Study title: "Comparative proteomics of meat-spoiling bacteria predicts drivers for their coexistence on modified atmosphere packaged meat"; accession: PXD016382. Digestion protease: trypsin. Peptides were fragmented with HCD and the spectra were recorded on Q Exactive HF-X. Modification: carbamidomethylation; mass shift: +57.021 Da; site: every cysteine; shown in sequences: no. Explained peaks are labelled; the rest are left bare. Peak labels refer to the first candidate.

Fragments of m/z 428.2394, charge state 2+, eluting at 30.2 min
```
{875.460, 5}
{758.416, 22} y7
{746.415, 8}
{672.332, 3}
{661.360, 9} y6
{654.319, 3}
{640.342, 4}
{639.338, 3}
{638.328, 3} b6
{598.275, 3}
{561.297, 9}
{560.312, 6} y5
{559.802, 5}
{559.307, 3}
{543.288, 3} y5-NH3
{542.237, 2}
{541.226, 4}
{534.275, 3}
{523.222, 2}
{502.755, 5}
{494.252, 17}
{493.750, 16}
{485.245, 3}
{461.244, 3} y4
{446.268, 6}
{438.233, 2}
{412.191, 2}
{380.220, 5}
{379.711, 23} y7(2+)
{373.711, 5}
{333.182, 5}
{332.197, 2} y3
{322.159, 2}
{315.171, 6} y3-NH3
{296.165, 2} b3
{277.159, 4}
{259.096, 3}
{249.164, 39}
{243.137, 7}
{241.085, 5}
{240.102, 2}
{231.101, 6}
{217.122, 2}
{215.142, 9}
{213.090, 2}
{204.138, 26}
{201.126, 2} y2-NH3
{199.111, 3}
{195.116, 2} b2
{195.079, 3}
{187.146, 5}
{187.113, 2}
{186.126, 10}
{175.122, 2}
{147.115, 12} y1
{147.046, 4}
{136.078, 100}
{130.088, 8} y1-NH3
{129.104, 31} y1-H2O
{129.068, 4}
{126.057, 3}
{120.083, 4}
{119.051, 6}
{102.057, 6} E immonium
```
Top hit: PPTVENAK
Reliability: 99%
Modified residues: none
Explained intensity: 27%
Backbone bonds with an ion: 7 of 7
Organism: Brochothrix thermosphacta
Observed mass: 854.464 Da